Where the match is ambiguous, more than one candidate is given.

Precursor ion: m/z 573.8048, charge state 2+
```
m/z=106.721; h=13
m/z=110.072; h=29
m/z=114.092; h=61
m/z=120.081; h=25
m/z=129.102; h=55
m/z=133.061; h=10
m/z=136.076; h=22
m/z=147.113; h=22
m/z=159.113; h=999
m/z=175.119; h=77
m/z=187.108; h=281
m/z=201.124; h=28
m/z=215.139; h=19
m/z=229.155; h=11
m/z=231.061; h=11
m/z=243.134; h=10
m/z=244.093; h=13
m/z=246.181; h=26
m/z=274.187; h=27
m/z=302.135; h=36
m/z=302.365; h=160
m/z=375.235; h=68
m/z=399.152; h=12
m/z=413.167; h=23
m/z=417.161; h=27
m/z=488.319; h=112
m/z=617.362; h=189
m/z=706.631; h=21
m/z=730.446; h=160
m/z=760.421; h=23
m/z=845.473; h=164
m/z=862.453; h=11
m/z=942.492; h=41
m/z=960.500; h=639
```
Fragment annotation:
159.113 → a2+
960.500 → y8+
187.108 → b2+
617.362 → y5+
845.473 → y7+
730.446 → y6+
488.319 → y4+
175.119 → y1+
375.235 → y3+
942.492 → y8-H2O+
302.135 → b3+
201.124 → int. TV
417.161 → b4+
274.187 → y2+
215.139 → int. LT
399.152 → b4-H2O+
231.061 → int. DD
243.134 → int. LE
Proposed peptide: SVDDLELTVR (very strong)
Formula: C48H83N13O19; Cleavages seen: 8 of 9; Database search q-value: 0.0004; Measured neutral mass: 1145.595 Da

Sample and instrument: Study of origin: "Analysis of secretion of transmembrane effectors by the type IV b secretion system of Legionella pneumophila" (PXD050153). The sample derives from Legionella pneumophila. The peptides result from digestion with trypsin. Instrument used: Q Exactive. Fragmentation used: HCD.